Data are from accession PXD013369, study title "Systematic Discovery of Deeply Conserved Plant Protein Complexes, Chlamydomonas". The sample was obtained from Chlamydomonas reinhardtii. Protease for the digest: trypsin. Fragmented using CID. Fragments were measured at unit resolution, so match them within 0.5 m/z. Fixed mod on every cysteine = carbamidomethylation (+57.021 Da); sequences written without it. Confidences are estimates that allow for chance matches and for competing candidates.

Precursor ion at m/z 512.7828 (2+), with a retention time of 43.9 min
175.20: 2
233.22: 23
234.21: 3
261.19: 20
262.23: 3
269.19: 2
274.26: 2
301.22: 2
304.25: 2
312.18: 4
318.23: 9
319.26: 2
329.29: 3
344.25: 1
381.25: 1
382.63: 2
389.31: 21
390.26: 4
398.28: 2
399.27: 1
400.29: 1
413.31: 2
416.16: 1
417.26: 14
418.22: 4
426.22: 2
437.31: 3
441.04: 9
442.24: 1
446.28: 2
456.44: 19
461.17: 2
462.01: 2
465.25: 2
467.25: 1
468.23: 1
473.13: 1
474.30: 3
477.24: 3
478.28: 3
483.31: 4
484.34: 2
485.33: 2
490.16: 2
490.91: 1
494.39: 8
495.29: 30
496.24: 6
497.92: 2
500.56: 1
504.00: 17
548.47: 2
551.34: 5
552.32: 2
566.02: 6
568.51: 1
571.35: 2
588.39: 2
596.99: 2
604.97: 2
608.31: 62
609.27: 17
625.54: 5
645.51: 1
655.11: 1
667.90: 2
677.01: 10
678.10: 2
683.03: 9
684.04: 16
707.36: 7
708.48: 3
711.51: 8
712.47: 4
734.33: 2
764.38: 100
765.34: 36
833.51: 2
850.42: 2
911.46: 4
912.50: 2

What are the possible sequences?
LFGVGNYVR
Estimated confidence: confident, 99%

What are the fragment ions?
a2 (233.22); b2 (261.19); y2 (274.26); b3 (318.23); a4 (389.31); b4 (417.26); b4 M+1 (418.22); y3 (437.31); y8 2+ (456.44); b5 (474.30); precursor-H2O 2+ (504.00); y4 (551.34); y4 M+1 (552.32); y5 (608.31); y5 M+1 (609.27); y6 (707.36); y6 M+1 (708.48); y7 (764.38); y7 M+1 (765.34); y8 (911.46); y8 M+1 (912.50)

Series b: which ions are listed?
b2, b3, b4 and b5.

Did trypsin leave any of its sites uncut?
None present.

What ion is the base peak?
m/z 764.38, ion y7, the last 7 residues (GVGNYVR), charge 1+.

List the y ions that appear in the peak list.
y2, y3, y4, y5, y6, y7 and y8.